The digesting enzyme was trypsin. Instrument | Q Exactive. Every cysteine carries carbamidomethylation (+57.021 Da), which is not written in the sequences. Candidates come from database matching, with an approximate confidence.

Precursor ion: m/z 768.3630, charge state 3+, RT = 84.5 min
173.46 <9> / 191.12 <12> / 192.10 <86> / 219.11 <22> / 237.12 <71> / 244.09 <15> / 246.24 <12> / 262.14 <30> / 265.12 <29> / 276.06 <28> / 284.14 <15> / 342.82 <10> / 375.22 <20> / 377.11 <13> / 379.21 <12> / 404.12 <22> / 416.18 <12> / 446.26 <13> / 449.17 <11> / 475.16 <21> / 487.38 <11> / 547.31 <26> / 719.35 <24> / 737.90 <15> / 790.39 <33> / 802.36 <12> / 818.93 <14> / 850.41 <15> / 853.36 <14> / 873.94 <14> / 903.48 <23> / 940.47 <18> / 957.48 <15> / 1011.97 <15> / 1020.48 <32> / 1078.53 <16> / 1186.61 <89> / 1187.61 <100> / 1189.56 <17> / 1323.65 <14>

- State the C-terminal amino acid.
  Residue: lysine (K).

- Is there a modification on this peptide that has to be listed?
  No, none.

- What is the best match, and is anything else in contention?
  YTCDQALQHPWIAGDTALDK
Reliability: 0.99
Lower-ranked matches: -

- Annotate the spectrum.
  y11 isotope 1187.61 | y11 1186.61 | a2 237.12 | y8 790.39 | y2 262.14 | b2 265.12 | y5 547.31 | y7 719.35 | y9 903.48 | internal-CDQ 404.12 | internal-CDQA 475.16 | y3 375.22 | internal-AGD 244.09 | y16-NH3^2+ 873.94 | internal-TCD 377.11 | y4 446.26 | internal-LQH 379.21

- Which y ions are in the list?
  y2, y3, y4, y5, y7, y8, y9 and y11.

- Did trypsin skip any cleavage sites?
  There are none.